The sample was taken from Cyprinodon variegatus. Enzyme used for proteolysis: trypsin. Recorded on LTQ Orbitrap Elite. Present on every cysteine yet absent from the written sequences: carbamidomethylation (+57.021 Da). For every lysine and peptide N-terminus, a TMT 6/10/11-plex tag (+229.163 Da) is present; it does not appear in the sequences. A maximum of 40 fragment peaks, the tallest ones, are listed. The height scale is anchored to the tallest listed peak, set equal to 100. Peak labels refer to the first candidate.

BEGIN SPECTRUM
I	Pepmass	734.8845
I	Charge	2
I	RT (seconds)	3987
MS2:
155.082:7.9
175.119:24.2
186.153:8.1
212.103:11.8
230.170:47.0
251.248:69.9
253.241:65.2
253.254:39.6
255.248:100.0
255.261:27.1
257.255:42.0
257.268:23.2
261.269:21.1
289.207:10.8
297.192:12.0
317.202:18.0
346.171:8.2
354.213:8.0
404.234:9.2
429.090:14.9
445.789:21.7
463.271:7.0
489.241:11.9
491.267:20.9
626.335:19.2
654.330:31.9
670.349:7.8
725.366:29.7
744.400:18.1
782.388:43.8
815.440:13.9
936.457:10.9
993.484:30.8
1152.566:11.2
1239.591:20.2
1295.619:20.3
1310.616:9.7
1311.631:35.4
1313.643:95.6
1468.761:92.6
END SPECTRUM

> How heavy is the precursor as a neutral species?
A neutral mass of 1467.754 Da follows from (m/z − 1.00728) × 2.

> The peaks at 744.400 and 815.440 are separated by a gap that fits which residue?
For a gap of 71.040, the match is alanine (A), with residue mass 71.037.

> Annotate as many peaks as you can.
175.119 is y1+ +R | 744.400 is y8+ | 815.440 is y9+ +A | 1152.566 is y12+ +SSY | 317.202 is b1+ +S | 404.234 is b2+ +S | 491.267 is b3+ +S | 654.330 is b4+ +Y | 725.366 is b5+ +A | 782.388 is b6+ +G | 936.457 is b8+ +PG | 993.484 is b9+ +G | 346.171 is y3-NH3+ | 670.349 is y7-NH3+ | 289.207 is a1+ | 463.271 is a3+ | 626.335 is a4+ | 1468.761 is precursor+ | 212.103 is int GPG | 230.170 is cleaved tag

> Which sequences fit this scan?
SSSYAGPGGITSR 99%

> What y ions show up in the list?
y1, y8, y9 and y12.